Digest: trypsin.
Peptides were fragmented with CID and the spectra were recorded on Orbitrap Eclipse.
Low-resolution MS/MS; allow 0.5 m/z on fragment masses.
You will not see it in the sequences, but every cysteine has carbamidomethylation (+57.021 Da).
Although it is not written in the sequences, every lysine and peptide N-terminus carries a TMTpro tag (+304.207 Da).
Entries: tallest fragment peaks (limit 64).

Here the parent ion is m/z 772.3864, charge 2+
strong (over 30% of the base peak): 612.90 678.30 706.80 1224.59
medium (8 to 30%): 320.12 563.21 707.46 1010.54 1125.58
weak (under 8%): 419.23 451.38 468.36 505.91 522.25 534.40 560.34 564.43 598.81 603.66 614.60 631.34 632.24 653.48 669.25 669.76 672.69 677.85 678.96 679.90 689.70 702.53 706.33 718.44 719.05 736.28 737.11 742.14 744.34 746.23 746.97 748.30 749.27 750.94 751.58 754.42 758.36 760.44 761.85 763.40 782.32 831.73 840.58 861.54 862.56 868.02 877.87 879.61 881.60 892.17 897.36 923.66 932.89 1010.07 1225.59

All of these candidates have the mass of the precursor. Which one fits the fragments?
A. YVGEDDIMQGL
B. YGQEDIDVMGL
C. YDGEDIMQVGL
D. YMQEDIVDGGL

B, namely YGQEDIDVMGL. How many b and y ions match? 2 for A, 10 for B, 1 for C and 1 for D.

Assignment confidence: firm, 99%
Fragment assignments:
320.12,y3
468.36,b1
534.40,y5
754.42,a4
763.40,p-H2O^2+
879.61,b5-H2O
897.36,b5
1010.54,b6
1125.58,b7
1224.59,b8
1225.59,b8 isotope